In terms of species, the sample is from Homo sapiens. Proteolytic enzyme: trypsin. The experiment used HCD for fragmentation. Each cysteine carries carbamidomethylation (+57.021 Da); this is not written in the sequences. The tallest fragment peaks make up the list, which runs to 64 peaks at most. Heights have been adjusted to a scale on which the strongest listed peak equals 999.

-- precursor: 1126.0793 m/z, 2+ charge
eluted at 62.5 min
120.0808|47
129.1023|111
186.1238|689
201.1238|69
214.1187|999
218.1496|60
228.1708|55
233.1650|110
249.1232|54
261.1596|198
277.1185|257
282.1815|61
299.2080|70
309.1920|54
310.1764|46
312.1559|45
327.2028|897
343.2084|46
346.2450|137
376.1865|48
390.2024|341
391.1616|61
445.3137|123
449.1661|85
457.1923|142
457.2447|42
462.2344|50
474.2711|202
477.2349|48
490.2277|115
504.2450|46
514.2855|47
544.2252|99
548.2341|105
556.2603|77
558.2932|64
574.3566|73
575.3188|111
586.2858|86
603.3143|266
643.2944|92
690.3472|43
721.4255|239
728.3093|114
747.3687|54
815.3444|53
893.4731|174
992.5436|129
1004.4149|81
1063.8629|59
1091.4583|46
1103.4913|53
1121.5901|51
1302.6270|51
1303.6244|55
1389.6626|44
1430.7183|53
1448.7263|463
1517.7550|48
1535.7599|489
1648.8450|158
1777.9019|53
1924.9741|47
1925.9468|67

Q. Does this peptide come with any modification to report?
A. The answer is no.

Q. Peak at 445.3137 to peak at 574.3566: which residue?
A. The spacing of 129.0429 matches glutamate (E), whose residue mass is 129.0426.

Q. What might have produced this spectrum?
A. NVIFEISPTEEVGDFEVKAK (prob. 0.99)

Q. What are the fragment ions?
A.
218.1496  y2
346.2450  y3
445.3137  y4
574.3566  y5
721.4255  y6
893.4731  y8
992.5436  y9
1121.5901  y10
1448.7263  y13
1535.7599  y14
1648.8450  y15
1777.9019  y16
214.1187  b2
327.2028  b3
474.2711  b4
603.3143  b5
129.1023  y1-H2O
201.1238  y2-NH3
1430.7183  y13-H2O
1517.7550  y14-H2O
309.1920  b3-H2O
310.1764  b3-NH3
457.2447  b4-NH3
586.2858  b5-NH3
186.1238  a2
299.2080  a3
575.3188  a5
228.1708  int(VK)
233.1650  int(IF-CO)
249.1232  int(FE-CO)
261.1596  int(IF)
277.1185  int(FE)
376.1865  int(FEV)
390.2024  int(IFE)
449.1661  int(GDFE)
457.1923  int(PTEE)
477.2349  int(FEIS)
556.2603  int(PTEEV)
120.0808  Imm-F

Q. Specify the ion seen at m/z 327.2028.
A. The peak at m/z 327.2028 is assigned to b3, which represents the first 3 residues (NVI), charge 1+.

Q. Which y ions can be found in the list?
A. y2, y3, y4, y5, y6, y8, y9, y10, y13, y14, y15 and y16.

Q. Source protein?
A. Ras GTPase-activating-like protein IQGAP1 (IQGAP1, P46940), residues 1587 to 1606.

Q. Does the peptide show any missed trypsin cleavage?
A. 1, namely after K18.